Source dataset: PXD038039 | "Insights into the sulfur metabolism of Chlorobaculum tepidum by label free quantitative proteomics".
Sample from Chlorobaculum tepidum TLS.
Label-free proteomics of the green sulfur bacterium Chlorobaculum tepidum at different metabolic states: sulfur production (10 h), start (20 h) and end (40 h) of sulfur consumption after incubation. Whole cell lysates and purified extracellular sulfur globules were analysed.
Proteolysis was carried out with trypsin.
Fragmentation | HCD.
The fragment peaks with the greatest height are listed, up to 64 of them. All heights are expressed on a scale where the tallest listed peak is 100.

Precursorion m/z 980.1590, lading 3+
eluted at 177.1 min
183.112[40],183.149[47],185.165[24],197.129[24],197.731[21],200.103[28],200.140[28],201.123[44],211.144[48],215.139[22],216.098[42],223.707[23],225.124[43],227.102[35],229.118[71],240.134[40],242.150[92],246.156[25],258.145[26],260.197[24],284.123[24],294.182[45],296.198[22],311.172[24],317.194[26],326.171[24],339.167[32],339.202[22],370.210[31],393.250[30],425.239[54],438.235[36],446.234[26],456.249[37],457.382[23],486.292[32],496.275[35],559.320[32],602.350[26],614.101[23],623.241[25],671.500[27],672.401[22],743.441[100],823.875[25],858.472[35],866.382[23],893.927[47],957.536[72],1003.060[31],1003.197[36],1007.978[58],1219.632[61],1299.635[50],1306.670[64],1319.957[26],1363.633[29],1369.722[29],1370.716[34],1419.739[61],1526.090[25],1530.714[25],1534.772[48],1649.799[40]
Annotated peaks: b2-NH3 at 225.124; b2 at 242.150; y2 at 246.156; y3 at 317.194; int. EVP at 326.171; b3 at 370.210; int. VEVP at 425.239; y4 at 446.234; y5 at 559.320; y6 at 672.401; y7 at 743.441; y8 at 858.472; y16 2+ at 893.927; y9 at 957.536; y18 2+ at 1007.978; y11 at 1219.632; y12 at 1306.670; y13 at 1419.739; y14 at 1534.772; y15 at 1649.799
Peptide: LQQAGVVEVPMHDDLSFDVDAIIEAAR, probability 99%
PTMs: none; Theoretical neutral mass: 2937.4542 Da; Share of listed intensity explained: 41%; Bond coverage: 17 of 26; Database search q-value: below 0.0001; From protein: Histidinol-phosphate aminotransferase (hisC, Q8KD01); Location: 116-142; Neutral mass: 2937.455 Da